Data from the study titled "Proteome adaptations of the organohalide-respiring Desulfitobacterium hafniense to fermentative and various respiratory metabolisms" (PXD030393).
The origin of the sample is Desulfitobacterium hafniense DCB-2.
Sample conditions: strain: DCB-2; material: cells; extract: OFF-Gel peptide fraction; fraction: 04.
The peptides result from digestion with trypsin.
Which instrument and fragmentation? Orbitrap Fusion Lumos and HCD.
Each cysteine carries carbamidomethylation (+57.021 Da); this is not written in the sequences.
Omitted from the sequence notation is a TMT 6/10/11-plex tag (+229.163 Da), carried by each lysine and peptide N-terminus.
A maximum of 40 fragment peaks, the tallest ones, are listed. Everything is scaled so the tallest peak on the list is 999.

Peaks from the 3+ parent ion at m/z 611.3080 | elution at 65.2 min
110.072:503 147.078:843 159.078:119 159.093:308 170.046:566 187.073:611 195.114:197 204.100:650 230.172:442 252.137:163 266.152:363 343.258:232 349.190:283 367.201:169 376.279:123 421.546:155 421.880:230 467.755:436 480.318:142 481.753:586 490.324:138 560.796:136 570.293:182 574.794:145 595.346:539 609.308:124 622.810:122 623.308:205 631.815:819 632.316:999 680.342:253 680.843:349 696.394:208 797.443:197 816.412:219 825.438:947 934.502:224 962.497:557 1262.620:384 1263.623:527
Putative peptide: IHDTEHWNPPATGQ
P(correct): 99%
Modifications: only the fixed ones; Theoretical neutral mass: 1830.8852 Da; Precursor error: +9.3 ppm; Bond coverage: 11 of 13; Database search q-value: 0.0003; Species: Desulfitobacterium hafniense; Precursor neutral mass: 1830.902 Da; Cleavage: one end was not made by the enzyme; Order taken from the database: P10-T12
Annotated peaks:
110.072 503 immonium H
147.078 843 y1
159.078 119 TG internal
159.093 308 immonium W
170.046 566 ?
187.073 611 y2-NH3
195.114 197 PP internal
204.100 650 y2
230.172 442 whole tag
252.137 163 ?
266.152 363 PPA internal
343.258 232 b1
349.190 283 ?
367.201 169 PPAT internal
376.279 123 ?
421.546 155 ?
421.880 230 ?
467.755 436 ?
480.318 142 b2
481.753 586 b6++
490.324 138 ?
560.796 136 ?
570.293 182 y6
574.794 145 b7++
595.346 539 b3
609.308 124 ?
622.810 122 b8-H2O++
623.308 205 b8-NH3++
631.815 819 b8++
632.316 999 b8++ 13C
680.342 253 b9++
680.843 349 b9++ 13C
696.394 208 b4
797.443 197 a5
816.412 219 ?
825.438 947 b5
934.502 224 a6
962.497 557 b6
1262.620 384 b8
1263.623 527 b8 13C